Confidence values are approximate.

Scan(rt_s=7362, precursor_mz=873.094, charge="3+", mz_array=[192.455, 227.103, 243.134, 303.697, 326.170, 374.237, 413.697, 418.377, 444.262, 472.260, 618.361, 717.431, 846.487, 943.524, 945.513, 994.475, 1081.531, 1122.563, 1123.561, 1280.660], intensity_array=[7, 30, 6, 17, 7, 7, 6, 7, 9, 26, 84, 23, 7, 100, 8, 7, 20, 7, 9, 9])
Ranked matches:
1. IETGMTFINSGWSSYPEVPFGGIK, probability 0.90
Chemical formula: C121H177N27O36S; Calculated monoisotopic mass: 2616.2570 Da; Bonds covered: 7 of 23; Taxon: Streptococcus mutans; Order not fixed by the main ion series: I1-E2, T3-W12, S13-Y15, P19-F20, G21-K24
Fragment ions:
- y9, 943.524
- y6, 618.361
- internal-PE, 227.103
- y9 2+, 472.260
- y7, 717.431
- y12, 1280.660
- b3-H2O, 326.170
- y8, 846.487
- y4, 374.237
- b2, 243.134

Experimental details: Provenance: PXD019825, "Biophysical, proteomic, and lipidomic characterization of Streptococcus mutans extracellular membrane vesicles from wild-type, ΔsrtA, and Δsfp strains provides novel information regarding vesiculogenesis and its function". Sampled organism(s): Streptococcus mutans serotype C. Conditions of this sample: material: cytoplasmic membrane; medium: Terleckyj defined medium; genotype: sfp deletion. Proteolytic enzyme: trypsin. MS used: Q Exactive HF.